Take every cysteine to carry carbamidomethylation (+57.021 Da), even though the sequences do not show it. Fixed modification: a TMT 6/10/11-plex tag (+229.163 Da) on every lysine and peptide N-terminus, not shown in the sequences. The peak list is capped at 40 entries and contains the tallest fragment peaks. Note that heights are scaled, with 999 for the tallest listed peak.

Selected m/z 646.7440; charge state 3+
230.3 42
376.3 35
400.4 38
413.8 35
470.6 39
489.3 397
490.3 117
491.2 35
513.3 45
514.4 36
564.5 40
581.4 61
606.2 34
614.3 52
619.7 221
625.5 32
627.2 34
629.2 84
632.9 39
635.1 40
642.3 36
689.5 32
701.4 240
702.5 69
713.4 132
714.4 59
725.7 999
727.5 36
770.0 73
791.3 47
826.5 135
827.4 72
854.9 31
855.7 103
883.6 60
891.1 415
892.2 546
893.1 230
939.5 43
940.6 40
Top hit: GLLEALLAARPDLK
Reliability: 99%
Other candidates: none found
Modified residues: only the fixed ones | Chemical formula: C83[13C]8H158N20[15N]2O23 | Mass error: +1.2 ppm | Share of listed intensity explained: 53% | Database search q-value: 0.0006 | From protein: PHP domain protein (PAPYR_820, A0ABQ8V139) | Protein positions: 327-340 | Neutral mass: 1937.210 Da
What each peak is:
ion	m/z
y1+	376.3
y2+	489.3
y4+	701.4
y12++	770.0
b3+	513.3
b4+	642.3
b7+	939.5
b10++	619.7
b12++	725.7
a4+	614.3
b5+ or y11++	713.4
b6+ or y13++	826.5
y2+ isotope	490.3
y4+ isotope	702.5

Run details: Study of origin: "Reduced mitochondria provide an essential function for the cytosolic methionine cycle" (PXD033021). The sample was prepared from Paratrimastix pyriformis. Sample details: material: cells; tmt channels: differential centrifugation subcellular fractions (LOPIT). Protease used: trypsin. The measurements used Orbitrap Fusion as the mass spectrometer and CID for fragmentation. The fragment scans are low resolution (about ±0.5 m/z).